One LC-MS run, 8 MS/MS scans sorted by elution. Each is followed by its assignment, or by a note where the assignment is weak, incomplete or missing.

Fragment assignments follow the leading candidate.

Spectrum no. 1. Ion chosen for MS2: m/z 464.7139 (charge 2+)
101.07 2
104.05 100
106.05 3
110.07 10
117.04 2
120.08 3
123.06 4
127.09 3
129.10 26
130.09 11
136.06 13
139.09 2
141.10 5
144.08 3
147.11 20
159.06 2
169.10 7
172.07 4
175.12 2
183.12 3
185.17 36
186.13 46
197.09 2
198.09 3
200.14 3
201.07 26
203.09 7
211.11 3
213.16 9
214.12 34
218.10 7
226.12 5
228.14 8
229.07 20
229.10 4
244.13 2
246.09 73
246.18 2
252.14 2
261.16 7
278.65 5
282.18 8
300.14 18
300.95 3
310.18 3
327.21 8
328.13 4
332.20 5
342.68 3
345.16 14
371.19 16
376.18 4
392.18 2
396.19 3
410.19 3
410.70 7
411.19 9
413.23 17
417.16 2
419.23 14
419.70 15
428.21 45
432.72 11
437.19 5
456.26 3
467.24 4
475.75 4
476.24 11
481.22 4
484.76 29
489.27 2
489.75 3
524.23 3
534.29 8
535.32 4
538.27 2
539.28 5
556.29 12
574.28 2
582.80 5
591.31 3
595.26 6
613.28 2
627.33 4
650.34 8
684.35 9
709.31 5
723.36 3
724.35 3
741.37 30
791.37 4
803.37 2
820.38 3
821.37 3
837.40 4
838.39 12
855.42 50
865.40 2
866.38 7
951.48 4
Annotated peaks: 147.11 -> y1, 246.18 -> y2, 535.32 -> y5, 650.34 -> y6, 129.10 -> y1-H2O, 130.09 -> y1-NH3, 104.05 -> M immonium
Proposed sequence: M[Oxidation]MDSTTVK
Posterior probability: 65%
Not ruled out: MM[Oxidation]DSTTVK (prob. 20%)

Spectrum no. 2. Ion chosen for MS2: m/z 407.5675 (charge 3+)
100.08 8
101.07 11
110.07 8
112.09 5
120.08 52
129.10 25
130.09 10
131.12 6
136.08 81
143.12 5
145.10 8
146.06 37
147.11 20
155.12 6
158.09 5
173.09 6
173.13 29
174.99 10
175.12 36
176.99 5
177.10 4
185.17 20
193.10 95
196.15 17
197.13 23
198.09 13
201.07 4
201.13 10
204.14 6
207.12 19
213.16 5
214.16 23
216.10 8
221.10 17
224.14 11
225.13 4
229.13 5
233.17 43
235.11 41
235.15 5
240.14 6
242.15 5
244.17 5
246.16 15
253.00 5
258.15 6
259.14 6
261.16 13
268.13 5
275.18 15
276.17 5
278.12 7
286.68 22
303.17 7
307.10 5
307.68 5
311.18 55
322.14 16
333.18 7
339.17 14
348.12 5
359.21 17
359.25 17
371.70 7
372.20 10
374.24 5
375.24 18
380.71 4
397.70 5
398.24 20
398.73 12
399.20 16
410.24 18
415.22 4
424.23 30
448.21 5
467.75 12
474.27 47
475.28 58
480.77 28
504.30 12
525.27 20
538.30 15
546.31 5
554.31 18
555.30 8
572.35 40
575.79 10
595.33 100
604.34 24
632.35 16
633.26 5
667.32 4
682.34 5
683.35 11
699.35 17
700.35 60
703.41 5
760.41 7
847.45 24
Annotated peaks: 175.12 -> y1, 504.30 -> y4, 632.35 -> y5, 760.41 -> y6, 380.71 -> y6²⁺, 847.45 -> y7, 424.23 -> y7²⁺, 480.77 -> y8²⁺, 554.31 -> y9²⁺, 261.16 -> b2, 374.24 -> b3, 158.09 -> y1-NH3, 371.70 -> y6-H2O²⁺, 372.20 -> y6-NH3²⁺, 415.22 -> y7-H2O²⁺, 233.17 -> a2, 101.07 -> Q immonium, 112.09 -> R-NH3 immonium, 120.08 -> F immonium
Proposed sequence: IFLSQQSNKR
Posterior probability: 99%
Monoisotopic mass: 1219.6673 Da | Error: +10.9 ppm

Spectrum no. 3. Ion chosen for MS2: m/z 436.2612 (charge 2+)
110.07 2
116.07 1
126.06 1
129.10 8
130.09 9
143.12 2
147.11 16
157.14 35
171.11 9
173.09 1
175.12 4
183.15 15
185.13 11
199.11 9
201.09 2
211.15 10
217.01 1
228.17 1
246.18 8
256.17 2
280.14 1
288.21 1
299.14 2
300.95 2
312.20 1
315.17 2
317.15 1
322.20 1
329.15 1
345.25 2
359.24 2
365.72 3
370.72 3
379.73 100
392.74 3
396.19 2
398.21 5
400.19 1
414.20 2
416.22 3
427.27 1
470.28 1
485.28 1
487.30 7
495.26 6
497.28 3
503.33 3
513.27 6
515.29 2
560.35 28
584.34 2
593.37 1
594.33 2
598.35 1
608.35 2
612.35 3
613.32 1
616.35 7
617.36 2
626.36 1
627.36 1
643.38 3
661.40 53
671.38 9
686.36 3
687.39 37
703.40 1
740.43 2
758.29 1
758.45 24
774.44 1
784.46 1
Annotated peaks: 175.12 -> y1, 288.21 -> y2, 359.24 -> y3, 487.30 -> y4, 616.35 -> y5, 687.39 -> y6, 185.13 -> b2, 256.17 -> b3, 513.27 -> b5, 470.28 -> y4-NH3, 495.26 -> b5-H2O, 157.14 -> a2, 228.17 -> a3, 485.28 -> a5, 329.15 -> int(AEQ), 400.19 -> int(AEQA)
Proposed sequence: AIAEQALR
Posterior probability: 99%
Monoisotopic mass: 870.4923 Da | Error: +17.8 ppm

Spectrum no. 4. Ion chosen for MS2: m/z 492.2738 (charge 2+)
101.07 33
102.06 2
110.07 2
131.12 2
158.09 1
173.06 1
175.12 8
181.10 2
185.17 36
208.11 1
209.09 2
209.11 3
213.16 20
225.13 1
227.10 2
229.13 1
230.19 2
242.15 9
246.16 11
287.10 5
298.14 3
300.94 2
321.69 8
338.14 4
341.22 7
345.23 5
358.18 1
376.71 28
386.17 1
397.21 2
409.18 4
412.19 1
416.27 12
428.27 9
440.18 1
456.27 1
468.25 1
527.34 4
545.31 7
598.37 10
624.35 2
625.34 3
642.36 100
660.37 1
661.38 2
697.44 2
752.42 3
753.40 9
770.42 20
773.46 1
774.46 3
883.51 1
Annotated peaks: 175.12 -> y1, 428.27 -> y4, 598.37 -> y6, 697.44 -> y7, 173.06 -> b2, 287.10 -> b3, 386.17 -> b4, 158.09 -> y1-NH3, 440.18 -> b5-NH3, 358.18 -> a4
Proposed sequence: DGNVAVPVGR
Posterior probability: 90%
Monoisotopic mass: 982.5196 Da | Error: +13.7 ppm
Probably co-isolated: VLQPEAVAR (2+, m/z 491.79): 213.16 -> b2, 246.16 -> y2, 341.22 -> b3, 345.23 -> y3, 416.27 -> y4, 545.31 -> y5, 642.36 -> y6, 770.42 -> y7, 883.51 -> y8

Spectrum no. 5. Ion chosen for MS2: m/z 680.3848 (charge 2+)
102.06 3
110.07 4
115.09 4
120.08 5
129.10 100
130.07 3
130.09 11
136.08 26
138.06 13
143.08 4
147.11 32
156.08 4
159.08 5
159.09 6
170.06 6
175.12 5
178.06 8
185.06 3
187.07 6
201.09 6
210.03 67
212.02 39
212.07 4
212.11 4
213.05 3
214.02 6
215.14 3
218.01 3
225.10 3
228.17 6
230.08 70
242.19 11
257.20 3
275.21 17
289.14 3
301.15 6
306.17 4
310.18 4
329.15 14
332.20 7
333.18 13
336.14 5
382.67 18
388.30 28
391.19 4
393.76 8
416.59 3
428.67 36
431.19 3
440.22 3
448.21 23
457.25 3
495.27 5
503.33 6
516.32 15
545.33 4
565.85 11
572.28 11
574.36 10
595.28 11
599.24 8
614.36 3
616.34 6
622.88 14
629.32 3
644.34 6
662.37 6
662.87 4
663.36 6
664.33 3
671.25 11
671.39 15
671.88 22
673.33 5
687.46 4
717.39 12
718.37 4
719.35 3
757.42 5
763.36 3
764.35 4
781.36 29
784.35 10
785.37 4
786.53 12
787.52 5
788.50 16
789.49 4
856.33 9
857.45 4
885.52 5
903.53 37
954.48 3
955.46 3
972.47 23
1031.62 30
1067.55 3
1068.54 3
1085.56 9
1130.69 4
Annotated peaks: 147.11 -> y1, 275.21 -> y2, 388.30 -> y3, 503.33 -> y4, 574.36 -> y5, 687.46 -> y6, 788.50 -> y7, 903.53 -> y8, 1031.62 -> y9, 516.32 -> y9²⁺, 1130.69 -> y10, 565.85 -> y10²⁺, 622.88 -> y11²⁺, 230.08 -> b2, 329.15 -> b3, 457.25 -> b4, 572.28 -> b5, 673.33 -> b6, 857.45 -> b8, 972.47 -> b9, 1085.56 -> b10, 129.10 -> y1-H2O, 130.09 -> y1-NH3, 257.20 -> y2-H2O, 885.52 -> y8-H2O, 614.36 -> y11-NH3²⁺, 212.07 -> b2-H2O, 213.05 -> b2-NH3, 440.22 -> b4-NH3, 954.48 -> b9-H2O, 955.46 -> b9-NH3, 1067.55 -> b10-H2O, 1068.54 -> b10-NH3, 301.15 -> a3, 671.39 -> parent-H2O²⁺, 671.88 -> parent-NH3²⁺
Proposed sequence: DNVKDTIADLKK
Posterior probability: 99%
Monoisotopic mass: 1358.7405 Da | Error: +10.7 ppm

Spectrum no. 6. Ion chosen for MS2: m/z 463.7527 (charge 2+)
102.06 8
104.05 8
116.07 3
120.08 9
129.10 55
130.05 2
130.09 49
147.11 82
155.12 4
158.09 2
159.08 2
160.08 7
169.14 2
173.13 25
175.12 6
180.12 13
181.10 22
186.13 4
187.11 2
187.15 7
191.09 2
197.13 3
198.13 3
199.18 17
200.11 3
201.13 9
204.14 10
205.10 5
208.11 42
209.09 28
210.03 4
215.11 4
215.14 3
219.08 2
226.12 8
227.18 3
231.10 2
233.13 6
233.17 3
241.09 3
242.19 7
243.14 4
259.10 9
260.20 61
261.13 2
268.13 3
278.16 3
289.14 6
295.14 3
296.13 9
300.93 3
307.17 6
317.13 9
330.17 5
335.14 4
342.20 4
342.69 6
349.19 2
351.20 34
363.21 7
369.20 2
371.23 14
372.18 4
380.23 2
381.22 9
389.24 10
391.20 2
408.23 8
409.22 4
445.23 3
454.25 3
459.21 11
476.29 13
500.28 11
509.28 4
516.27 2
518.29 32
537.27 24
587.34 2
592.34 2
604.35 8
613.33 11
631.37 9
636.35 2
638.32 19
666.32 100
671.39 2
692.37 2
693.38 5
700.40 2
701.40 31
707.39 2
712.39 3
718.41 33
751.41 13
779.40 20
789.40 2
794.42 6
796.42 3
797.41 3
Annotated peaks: 147.11 -> y1, 260.20 -> y2, 389.24 -> y3, 518.29 -> y4, 631.37 -> y5, 718.41 -> y6, 408.23 -> y7²⁺, 209.09 -> b2, 296.13 -> b3, 409.22 -> b4, 129.10 -> y1-H2O, 130.09 -> y1-NH3, 242.19 -> y2-H2O, 371.23 -> y3-H2O, 500.28 -> y4-H2O, 700.40 -> y6-H2O, 191.09 -> b2-H2O, 391.20 -> b4-H2O, 181.10 -> a2, 268.13 -> a3, 381.22 -> a4, 330.17 -> int(SLE), 372.18 -> int(LEE), 459.21 -> int(SLEE), 102.06 -> E immonium
Proposed sequence: [Gln->pyro-Glu]-QPSLEEIK
Posterior probability: 99%
Monoisotopic mass: 925.4757 Da | Error: +16.4 ppm

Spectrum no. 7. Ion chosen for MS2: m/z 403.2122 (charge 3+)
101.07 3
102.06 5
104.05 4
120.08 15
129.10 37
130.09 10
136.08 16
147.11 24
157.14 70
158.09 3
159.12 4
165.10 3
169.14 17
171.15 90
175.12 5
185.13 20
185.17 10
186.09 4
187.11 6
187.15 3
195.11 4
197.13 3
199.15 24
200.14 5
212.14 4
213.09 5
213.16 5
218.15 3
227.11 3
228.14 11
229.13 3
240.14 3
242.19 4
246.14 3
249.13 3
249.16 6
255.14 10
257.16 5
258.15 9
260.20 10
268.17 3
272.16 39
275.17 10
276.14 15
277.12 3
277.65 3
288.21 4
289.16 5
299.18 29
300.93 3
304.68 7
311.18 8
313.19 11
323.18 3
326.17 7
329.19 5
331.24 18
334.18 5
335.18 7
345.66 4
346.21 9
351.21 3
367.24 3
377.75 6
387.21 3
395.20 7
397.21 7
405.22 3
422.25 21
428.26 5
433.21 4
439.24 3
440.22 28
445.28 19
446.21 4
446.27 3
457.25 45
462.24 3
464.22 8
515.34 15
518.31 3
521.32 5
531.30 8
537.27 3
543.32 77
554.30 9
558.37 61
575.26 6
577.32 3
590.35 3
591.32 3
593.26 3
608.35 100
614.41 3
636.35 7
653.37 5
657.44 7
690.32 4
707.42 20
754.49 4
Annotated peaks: 147.11 -> y1, 335.18 -> y3, 464.22 -> y4, 593.26 -> y5, 690.32 -> y6, 345.66 -> y6²⁺, 242.19 -> b2, 518.31 -> b4, 129.10 -> y1-H2O, 130.09 -> y1-NH3, 446.21 -> y4-H2O, 575.26 -> y5-H2O, 299.18 -> b5-H2O²⁺, 102.06 -> E immonium, 104.05 -> M immonium, 120.08 -> F immonium
Proposed sequence: LKFEPEEGMK
Posterior probability: 90%
Monoisotopic mass: 1206.5955 Da | Error: +16.0 ppm

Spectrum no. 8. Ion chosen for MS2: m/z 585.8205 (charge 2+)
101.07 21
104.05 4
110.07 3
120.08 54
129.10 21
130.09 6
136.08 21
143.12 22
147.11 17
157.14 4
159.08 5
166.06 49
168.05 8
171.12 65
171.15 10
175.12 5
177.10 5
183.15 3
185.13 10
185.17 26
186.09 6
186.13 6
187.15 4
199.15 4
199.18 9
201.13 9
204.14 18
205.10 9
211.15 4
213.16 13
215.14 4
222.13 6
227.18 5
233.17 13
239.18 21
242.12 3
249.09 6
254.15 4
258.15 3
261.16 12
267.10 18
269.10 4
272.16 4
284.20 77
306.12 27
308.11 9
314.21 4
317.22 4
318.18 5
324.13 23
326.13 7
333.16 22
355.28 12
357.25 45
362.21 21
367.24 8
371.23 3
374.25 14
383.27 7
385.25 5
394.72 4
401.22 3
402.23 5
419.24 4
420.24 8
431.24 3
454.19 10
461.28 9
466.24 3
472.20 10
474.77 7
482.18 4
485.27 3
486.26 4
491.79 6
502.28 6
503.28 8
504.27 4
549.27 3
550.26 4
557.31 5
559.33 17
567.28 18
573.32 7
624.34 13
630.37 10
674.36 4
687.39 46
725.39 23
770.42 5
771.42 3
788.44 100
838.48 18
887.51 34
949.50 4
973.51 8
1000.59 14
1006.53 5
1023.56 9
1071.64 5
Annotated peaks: 147.11 -> y1, 362.21 -> y3, 461.28 -> y4, 624.34 -> y5, 725.39 -> y6, 838.48 -> y7, 1023.56 -> y9, 205.10 -> b2, 333.16 -> b3, 129.10 -> y1-H2O, 130.09 -> y1-NH3, 258.15 -> y2-NH3, 474.77 -> y8-H2O²⁺, 1006.53 -> y9-NH3, 503.28 -> y9-H2O²⁺, 177.10 -> a2, 101.07 -> Q immonium, 120.08 -> F immonium, 136.08 -> Y immonium
Proposed sequence: FGQLTYVSQK
Posterior probability: 99%
Monoisotopic mass: 1169.6081 Da | Error: +15.7 ppm
Probably co-isolated: VALVTGAGQGIGK (2+, m/z 585.85): 171.12 -> b2, 204.14 -> y2, 284.20 -> b3, 317.22 -> y3, 374.25 -> y4, 383.27 -> b4, 559.33 -> y6, 630.37 -> y7, 687.39 -> y8, 788.44 -> y9, 887.51 -> y10, 1000.59 -> y11, 1071.64 -> y12

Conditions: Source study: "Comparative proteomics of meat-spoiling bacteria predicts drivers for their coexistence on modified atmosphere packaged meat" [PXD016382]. Recorded for this sample: material: bacterial cells; medium: meat simulation medium; time: exponential growth phase. Digestion of the proteins employed trypsin. Note that the data were acquired on Q Exactive HF-X with HCD fragmentation.